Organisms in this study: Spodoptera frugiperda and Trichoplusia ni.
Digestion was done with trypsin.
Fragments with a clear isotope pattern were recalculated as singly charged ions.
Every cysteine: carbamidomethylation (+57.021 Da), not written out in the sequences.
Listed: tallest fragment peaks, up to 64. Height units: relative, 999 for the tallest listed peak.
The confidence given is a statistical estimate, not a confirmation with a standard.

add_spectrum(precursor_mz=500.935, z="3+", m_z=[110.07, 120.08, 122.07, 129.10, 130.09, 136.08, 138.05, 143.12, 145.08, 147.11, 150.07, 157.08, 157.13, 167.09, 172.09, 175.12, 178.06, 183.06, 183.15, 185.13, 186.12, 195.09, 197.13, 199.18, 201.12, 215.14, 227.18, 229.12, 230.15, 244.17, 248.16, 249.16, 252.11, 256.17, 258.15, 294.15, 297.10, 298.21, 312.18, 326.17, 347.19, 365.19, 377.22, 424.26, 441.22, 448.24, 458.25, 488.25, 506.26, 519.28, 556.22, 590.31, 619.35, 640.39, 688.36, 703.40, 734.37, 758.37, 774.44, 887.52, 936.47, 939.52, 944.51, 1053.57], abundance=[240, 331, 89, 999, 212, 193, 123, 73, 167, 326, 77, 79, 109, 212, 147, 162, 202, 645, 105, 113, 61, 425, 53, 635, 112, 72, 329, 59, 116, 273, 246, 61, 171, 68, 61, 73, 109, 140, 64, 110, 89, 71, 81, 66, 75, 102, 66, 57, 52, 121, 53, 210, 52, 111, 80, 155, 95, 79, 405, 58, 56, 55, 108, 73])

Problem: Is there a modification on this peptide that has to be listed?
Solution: Yes, as follows: oxidation on M12.

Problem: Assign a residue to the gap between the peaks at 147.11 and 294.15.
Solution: It works out to 147.04, which fits methionine (M) with oxidation (residue mass 147.04).

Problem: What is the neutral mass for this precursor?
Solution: 1499.783 Da, from (m/z − 1.00728) × 3.

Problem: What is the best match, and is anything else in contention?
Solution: GHGLKPLDIEFM(+15.99)K [confident]

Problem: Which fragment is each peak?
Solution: 110.07: imm. H; 120.08: imm. F; 129.10: y1-H2O; 130.09: y1-NH3; 147.11: y1; 167.09: a2; 195.09: b2; 230.15: y2-CH4SO; 252.11: b3; 294.15: y2; 326.17: internal PLD; 365.19: b4; 377.22: y3-CH4SO; 441.22: y3; 506.26: y4-CH4SO; 619.35: y5-CH4SO; 734.37: y6-CH4SO; 944.51: y8-CH4SO

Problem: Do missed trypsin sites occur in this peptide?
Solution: It has none.